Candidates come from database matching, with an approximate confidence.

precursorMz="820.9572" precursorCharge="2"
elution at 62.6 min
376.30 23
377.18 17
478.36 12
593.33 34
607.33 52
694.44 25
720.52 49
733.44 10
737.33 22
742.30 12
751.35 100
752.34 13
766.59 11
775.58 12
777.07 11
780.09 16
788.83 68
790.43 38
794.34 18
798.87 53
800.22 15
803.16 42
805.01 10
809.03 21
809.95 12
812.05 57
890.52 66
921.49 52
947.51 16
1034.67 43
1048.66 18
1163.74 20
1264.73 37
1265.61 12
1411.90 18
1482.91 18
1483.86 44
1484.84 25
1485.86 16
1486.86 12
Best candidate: (+229.16)-FTELK(+42.01)GTGC(+57.02)K(+229.16)
Estimated confidence: 99%
Other contenders: none
Modifications: a TMT 6/10/11-plex tag on the N-terminus, acetylation on K5, carbamidomethylation on C9 and a TMT 6/10/11-plex tag on K10; Calculated monoisotopic mass: 1639.9009 Da; Intensity explained: 54%; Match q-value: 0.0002; Species: Homo sapiens; Residues the ladder does not order: G8-C9
Annotated peaks:
y5 751.35
b5 890.52
precursor-H2O++ 812.05
b3 607.33
y6 921.49
b4 720.52
y7 1034.67
y9 1264.73
y3 593.33
y4 694.44
y1 376.30
y8 1163.74
b7 1048.66
b6 947.51
y5 M+1 752.34
b2 478.36
y5-H2O 733.44

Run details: Source species: Homo sapiens. Sample details: material: cells; health: high grade serous ovarian cancer; extract: acetyl-lysine peptide enrichment (acetylome); multiplexed conditions: cell line pairs (platinum-sensitive and resistant), carboplatin 8 h, 24 h or vehicle, plus bridge channel. The peptides result from digestion with trypsin. Run on Orbitrap Fusion, fragmented with CID. Fragment masses are of low resolution, good to about 0.5 m/z.